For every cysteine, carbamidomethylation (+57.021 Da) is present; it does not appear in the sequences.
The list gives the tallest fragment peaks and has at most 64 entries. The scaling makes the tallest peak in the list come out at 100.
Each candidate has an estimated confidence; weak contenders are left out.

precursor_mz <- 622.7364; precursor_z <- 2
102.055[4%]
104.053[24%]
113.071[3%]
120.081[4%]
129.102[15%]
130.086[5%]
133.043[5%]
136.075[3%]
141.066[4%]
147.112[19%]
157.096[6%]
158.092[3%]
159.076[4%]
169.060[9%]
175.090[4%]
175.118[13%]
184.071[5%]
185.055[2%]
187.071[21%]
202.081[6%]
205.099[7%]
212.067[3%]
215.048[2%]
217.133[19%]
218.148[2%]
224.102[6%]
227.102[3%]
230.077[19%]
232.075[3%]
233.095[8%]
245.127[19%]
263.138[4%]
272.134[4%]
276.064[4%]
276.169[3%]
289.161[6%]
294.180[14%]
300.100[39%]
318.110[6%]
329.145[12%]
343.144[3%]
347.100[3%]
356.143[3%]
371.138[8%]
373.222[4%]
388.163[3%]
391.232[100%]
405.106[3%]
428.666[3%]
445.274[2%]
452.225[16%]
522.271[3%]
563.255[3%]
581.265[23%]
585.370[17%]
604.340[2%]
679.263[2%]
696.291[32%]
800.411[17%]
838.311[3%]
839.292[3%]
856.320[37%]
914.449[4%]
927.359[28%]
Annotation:
300.100,b3-H2O+
856.320,y6+
696.291,y5+
927.359,y7+
104.053,imm. M
581.265,y4+
187.071,b2+
452.225,y3+
175.118,y1+
169.060,b2-H2O+
371.138,b4-H2O+
289.161,y2+
318.110,b3+
133.043,imm. C(cam)
272.134,y2-NH3+
276.064,int CD
102.055,a1+
159.076,a2+
838.311,y6-H2O+
563.255,y4-H2O+
428.666,y6++
839.292,y6-NH3+
347.100,int ACD
136.075,imm. Y
405.106,int CDE
158.092,y1-NH3+
232.075,int AC
679.263,y5-NH3+
ID: EGMACDEYNR
ID confidence: 99%
Mods: only the fixed ones | Molecular formula: C48H73N15O20S2 | Theoretical neutral mass: 1243.4598 Da | Intensity explained: 47% | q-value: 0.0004 | Neutral mass: 1243.458 Da | Stretches of unproven order: E1-G2

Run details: The protease here was trypsin. Data acquired on Q Exactive. Processing: isotope clusters collapsed and converted to charge 1; other peaks left as measured.